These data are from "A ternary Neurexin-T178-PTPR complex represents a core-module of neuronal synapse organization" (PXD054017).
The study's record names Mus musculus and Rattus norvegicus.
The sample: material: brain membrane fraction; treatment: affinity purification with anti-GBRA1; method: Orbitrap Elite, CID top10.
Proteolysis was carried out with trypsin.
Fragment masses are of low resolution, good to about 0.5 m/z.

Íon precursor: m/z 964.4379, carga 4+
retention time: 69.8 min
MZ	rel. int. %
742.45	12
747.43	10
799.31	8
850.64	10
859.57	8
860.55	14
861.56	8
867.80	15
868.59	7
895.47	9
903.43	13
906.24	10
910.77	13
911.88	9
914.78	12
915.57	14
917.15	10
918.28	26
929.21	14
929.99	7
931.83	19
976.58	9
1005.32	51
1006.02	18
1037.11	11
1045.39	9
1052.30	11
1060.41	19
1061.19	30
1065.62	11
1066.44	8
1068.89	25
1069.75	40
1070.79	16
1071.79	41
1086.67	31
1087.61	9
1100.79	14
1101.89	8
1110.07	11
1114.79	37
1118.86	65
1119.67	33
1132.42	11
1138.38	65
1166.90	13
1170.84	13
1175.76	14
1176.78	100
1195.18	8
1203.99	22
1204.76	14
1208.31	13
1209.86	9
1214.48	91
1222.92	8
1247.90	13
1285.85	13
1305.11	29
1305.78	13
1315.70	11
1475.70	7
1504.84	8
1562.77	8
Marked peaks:
742.45 y6
976.58 y8 +FS
1315.70 y11 +PLE
1475.70 y12 +C(+57.02)
1562.77 y13 +S
850.64 y14(2+) +H
1086.67 y18(2+)
1071.79 y26(3+)
1114.79 y27(3+) +E
1176.78 y29(3+) +DA
1214.48 y30(3+) +I
1195.18 b30(3+)
1069.75 b18-H2O(2+)
1504.84 b25-H2O(2+)
1285.85 y21(2+) or b11
Peptide call: LTIDAEC(+57.02)QLQLHNFPMDEHSC(+57.02)PLEFSSYGYPR
Confidence: 99%
Chemical formula: C169H248N44O54S3
Precursor mass error: +1.3 ppm
Intensity explained: 34%
Backbone bonds with an ion: 12 of 31
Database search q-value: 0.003
Order not shown by the fragments: L1-T2, D4-A5, C7-F14, P15-E18, P22-E24, F25-S26, S27-Y30, P31-R32